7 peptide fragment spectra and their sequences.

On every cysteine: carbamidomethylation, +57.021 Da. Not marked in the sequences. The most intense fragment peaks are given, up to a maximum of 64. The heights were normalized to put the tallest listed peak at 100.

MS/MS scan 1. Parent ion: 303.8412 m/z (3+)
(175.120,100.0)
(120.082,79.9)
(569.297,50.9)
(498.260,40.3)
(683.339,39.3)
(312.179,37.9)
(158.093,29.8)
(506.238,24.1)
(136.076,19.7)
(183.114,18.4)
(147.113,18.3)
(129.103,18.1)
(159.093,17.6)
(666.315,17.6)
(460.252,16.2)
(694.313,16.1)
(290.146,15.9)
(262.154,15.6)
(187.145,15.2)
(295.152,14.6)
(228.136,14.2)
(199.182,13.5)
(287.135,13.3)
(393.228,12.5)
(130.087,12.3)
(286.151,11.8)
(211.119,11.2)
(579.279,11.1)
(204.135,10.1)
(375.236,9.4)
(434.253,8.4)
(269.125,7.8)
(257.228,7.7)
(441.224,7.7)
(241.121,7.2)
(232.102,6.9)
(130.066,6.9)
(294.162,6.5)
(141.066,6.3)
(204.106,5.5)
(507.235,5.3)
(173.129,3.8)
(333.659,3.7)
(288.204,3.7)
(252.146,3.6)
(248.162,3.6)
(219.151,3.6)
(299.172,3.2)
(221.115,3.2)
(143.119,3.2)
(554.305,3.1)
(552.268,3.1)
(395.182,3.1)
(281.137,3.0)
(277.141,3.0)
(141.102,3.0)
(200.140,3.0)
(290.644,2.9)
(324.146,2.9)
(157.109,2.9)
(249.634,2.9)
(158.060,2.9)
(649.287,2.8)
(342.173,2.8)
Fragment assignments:
* 157.109 = y1-18
* 158.093 = y1-17
* 159.093 = W immonium
* 175.120 = y1
* 199.182 = a2
* 200.140 = int LN-28
* 228.136 = int LN
* 241.121 = y3-17^2
* 249.634 = y3^2
* 295.152 = y2-17
* 299.172 = int LNA
* 312.179 = y2
* 324.146 = int WH
* 333.659 = y5-17^2
* 342.173 = y5^2
* 395.182 = int AWH
* 498.260 = y3
* 552.268 = y4-17
* 569.297 = y4
* 666.315 = y5-17
* 683.339 = y5
Best match: ILNAWHR (0.99)
Mass error: +4.1 ppm; Matched intensity: 47%; Cleavages seen: 5 of 6; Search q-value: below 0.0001

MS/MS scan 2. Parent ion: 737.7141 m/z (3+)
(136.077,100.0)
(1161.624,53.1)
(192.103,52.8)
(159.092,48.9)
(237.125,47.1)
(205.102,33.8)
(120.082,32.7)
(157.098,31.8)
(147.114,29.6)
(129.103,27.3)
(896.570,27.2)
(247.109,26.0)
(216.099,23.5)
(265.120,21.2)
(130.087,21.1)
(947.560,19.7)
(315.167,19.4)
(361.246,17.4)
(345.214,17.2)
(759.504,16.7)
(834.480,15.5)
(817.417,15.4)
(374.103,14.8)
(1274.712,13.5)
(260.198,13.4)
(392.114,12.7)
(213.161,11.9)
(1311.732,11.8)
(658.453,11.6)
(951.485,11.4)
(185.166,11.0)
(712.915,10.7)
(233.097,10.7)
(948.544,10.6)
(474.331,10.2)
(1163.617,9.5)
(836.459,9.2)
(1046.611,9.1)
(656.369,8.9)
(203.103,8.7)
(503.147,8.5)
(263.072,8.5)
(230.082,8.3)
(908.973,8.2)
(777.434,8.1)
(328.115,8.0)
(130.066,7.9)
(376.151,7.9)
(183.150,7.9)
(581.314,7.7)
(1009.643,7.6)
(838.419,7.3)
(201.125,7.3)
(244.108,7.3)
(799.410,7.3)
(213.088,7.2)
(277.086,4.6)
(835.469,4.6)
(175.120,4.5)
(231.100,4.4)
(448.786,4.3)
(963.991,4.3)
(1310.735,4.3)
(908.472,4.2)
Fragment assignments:
* 120.082 = F immonium
* 129.103 = y1-18
* 130.087 = y1-17
* 147.114 = y1
* 159.092 = W immonium
* 205.102 = a2
* 233.097 = b2
* 315.167 = int SQV
* 345.214 = y3
* 581.314 = y10^2
* 836.459 = y7
* 951.485 = y8
* 1161.624 = y10
* 1274.712 = y11
Best match: TMWGFSQVLPIDTFKDPTK (0.90)
Mass error: +5.6 ppm; Matched intensity: 32%; Cleavages seen: 7 of 18; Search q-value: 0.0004

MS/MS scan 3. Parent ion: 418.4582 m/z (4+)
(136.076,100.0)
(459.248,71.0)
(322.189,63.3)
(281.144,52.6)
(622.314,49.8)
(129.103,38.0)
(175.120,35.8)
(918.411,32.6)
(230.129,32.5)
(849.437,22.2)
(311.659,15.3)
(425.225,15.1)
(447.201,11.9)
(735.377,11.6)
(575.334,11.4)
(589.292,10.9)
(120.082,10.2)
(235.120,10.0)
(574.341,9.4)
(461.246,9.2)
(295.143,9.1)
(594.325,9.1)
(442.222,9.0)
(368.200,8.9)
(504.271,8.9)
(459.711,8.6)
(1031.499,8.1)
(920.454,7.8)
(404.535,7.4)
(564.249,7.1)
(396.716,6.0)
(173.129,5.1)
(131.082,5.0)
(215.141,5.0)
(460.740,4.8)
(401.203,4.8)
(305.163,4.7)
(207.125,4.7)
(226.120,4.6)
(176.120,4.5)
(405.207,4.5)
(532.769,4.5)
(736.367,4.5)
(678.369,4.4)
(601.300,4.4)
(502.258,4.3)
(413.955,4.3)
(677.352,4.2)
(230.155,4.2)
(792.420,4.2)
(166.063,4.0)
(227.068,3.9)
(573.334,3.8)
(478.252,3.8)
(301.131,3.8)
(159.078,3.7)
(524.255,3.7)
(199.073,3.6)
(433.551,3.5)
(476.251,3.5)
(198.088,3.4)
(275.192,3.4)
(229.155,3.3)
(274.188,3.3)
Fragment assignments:
* 120.082 = F immonium
* 131.082 = int SA-28
* 136.076 = Y immonium
* 159.078 = int SA
* 175.120 = y1
* 207.125 = int PH-28
* 227.068 = b2-18
* 230.129 = y3^2
* 235.120 = int PH
* 295.143 = b5-18^2
* 301.131 = int YH
* 305.163 = y2-17
* 311.659 = y4^2
* 322.189 = y2
* 368.200 = y5^2
* 396.716 = y6^2
* 401.203 = y11^3
* 413.955 = p-18^4
* 425.225 = y7^2
* 433.551 = y12^3
* 442.222 = y3-17
* 459.248 = y3
* 459.711 = b10-18^2
* 460.740 = y8^2
* 476.251 = y13^3
* 524.255 = y10-17^2
* 532.769 = y10^2
* 601.300 = y11^2
* 622.314 = y4
* 792.420 = y6
* 849.437 = y7
* 918.411 = b10-18
* 1031.499 = b11-18
Best match: EDKPHGSAGGLYHFR (0.99)
Mass error: +4.5 ppm; Matched intensity: 68%; Cleavages seen: 12 of 14; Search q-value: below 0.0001

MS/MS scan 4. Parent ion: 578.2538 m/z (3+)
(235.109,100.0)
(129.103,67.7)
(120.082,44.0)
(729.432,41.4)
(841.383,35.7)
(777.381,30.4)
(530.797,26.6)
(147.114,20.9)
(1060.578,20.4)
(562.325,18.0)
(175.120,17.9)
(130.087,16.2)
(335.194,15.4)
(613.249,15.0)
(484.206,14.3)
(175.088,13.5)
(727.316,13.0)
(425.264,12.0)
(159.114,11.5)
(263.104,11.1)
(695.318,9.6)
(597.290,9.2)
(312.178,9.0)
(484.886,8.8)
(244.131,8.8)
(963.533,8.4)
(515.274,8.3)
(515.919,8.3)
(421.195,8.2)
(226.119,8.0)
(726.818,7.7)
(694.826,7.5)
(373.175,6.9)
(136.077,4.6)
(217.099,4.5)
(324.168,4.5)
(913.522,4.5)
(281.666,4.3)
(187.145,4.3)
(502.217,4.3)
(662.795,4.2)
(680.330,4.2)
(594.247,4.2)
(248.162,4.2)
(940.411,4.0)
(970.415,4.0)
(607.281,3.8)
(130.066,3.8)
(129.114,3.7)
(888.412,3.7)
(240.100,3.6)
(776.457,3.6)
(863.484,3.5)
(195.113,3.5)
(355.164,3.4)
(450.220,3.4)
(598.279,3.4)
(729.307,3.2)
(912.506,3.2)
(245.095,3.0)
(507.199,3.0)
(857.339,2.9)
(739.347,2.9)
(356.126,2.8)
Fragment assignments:
* 120.082 = F immonium
* 129.103 = y1-18
* 130.087 = y1-17
* 147.114 = y1
* 217.099 = y4-17^2
* 235.109 = a2
* 244.131 = int DK
* 245.095 = b2-18
* 248.162 = y2
* 263.104 = b2
* 335.194 = y3
* 355.164 = int EDK-18
* 373.175 = int EDK
* 421.195 = y7^2
* 450.220 = y4
* 502.217 = int EDKE
* 597.290 = y5
* 598.279 = y10-18^2
* 607.281 = y10^2
* 662.795 = y11-18^2
* 680.330 = y6-64
* 726.818 = y12-18^2
* 727.316 = y12-17^2
* 777.381 = y7-64
* 841.383 = y7
* 970.415 = y8
Best match: DFQEDKEPM[Oxidation]FDSTK (0.99)
Mass error: +5.6 ppm; Matched intensity: 57%; Cleavages seen: 9 of 13; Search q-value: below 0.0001

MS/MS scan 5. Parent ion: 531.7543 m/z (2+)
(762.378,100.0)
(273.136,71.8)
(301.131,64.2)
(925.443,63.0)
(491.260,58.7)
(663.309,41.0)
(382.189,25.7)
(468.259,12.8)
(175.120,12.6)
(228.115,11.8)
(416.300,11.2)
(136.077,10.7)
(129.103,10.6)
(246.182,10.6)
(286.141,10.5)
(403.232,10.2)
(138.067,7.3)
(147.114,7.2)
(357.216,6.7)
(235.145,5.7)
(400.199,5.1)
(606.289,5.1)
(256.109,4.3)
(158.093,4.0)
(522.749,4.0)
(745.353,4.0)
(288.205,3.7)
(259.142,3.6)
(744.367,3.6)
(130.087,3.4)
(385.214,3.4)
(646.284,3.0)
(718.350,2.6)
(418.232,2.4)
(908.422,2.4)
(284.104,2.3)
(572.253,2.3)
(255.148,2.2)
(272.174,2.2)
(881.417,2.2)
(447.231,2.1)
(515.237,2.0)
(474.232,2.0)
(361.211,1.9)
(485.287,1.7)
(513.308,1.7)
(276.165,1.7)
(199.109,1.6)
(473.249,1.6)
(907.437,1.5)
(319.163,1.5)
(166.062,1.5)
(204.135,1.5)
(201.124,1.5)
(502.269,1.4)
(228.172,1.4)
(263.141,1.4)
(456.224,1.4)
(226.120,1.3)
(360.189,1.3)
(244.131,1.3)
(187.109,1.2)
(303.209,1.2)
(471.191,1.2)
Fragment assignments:
* 136.077 = Y immonium
* 158.093 = y1-17
* 175.120 = y1
* 235.145 = int YV-28
* 259.142 = y2-17
* 263.141 = int YV
* 273.136 = a2
* 276.165 = y2
* 301.131 = b2
* 360.189 = y3-17
* 382.189 = b3-18
* 400.199 = b3
* 473.249 = y5-18
* 474.232 = y5-17
* 491.260 = y5
* 522.749 = p-18^2
* 572.253 = b5
* 606.289 = y6
* 646.284 = y7-17
* 663.309 = y7
* 744.367 = y8-18
* 745.353 = y8-17
* 762.378 = y8
* 907.437 = y9-18
* 908.422 = y9-17
* 925.443 = y9
Best match: HYVGDGGTTR (0.99)
Mass error: +4.7 ppm; Matched intensity: 76%; Cleavages seen: 7 of 9; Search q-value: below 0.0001

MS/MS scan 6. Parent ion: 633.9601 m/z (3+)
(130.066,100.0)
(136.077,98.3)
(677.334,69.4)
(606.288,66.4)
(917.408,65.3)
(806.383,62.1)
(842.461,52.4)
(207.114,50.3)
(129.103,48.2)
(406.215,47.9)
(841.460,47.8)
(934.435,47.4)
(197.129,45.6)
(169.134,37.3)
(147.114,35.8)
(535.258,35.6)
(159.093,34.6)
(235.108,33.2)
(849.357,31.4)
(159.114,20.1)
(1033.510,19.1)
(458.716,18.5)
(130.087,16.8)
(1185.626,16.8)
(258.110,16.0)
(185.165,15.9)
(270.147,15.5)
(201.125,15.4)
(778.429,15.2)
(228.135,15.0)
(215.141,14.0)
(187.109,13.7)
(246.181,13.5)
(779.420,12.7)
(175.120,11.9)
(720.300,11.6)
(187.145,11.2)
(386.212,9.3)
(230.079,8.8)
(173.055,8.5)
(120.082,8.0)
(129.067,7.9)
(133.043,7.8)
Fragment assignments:
* 129.067 = int AG
* 129.103 = y1-18
* 130.087 = y1-17
* 133.043 = C(cam) immonium
* 136.077 = Y immonium
* 147.114 = y1
* 159.093 = W immonium
* 201.125 = int TV
* 207.114 = a2
* 228.135 = int VQ
* 235.108 = b2
* 246.181 = y2
* 258.110 = int QE
* 406.215 = y3
* 458.716 = y8-18^2
* 535.258 = y4
* 606.288 = y5
* 677.334 = y6
* 806.383 = y7
* 849.357 = b8-18
* 917.408 = y8-17
* 934.435 = y8
* 1033.510 = y9
Best match: YAGSSNWTVQEAAECVK (0.99)
Mass error: +6.1 ppm; Matched intensity: 64%; Cleavages seen: 10 of 16; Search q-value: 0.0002

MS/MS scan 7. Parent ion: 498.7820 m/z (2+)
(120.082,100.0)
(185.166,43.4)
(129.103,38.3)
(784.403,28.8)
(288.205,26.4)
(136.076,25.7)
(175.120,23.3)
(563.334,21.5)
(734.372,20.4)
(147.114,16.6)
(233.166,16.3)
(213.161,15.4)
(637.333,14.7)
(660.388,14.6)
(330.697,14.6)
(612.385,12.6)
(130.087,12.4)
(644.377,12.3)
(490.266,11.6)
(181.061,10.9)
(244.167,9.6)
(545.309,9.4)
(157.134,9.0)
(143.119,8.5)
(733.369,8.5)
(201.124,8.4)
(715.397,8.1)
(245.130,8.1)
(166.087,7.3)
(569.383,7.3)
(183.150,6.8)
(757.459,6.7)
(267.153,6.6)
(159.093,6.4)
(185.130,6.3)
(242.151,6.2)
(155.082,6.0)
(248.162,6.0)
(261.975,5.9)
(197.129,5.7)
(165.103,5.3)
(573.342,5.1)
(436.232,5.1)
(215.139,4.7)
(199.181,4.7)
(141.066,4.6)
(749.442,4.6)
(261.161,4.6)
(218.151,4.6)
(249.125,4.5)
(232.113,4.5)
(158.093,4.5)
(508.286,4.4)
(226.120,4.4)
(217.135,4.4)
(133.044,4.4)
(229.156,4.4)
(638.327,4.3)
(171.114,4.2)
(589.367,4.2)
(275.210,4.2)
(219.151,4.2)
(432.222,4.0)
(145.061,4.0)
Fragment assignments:
* 120.082 = F immonium
* 129.103 = y1-18
* 130.087 = y1-17
* 147.114 = y1
* 185.166 = a2
* 213.161 = b2
* 248.162 = y2
* 490.266 = y5
* 637.333 = y6
* 784.403 = y7
Best match: LVFFGNATK (0.99)
Mass error: +5.4 ppm; Matched intensity: 39%; Cleavages seen: 5 of 8; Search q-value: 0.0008

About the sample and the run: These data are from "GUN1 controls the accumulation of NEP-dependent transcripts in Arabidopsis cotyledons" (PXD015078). The biological material was derived from Arabidopsis thaliana. Soluble protein extracts from 6-day-old seedlings grown on plates with or without the plastid translation inhibitor lincomycin were analysed by DDA proteomics to find chloroplast transit peptide fragments. Wild type and gun1 mutants were compared; the runs here are wild type (Col-0) only. Soluble proteins from ground 6 DAS seedlings in HEPES buffer, short SDS-PAGE, in-gel trypsin digestion; nanoLC on a 40 cm C18 column, 60 min gradient, Q Exactive HF DDA (top 30). Enzyme used for proteolysis: trypsin.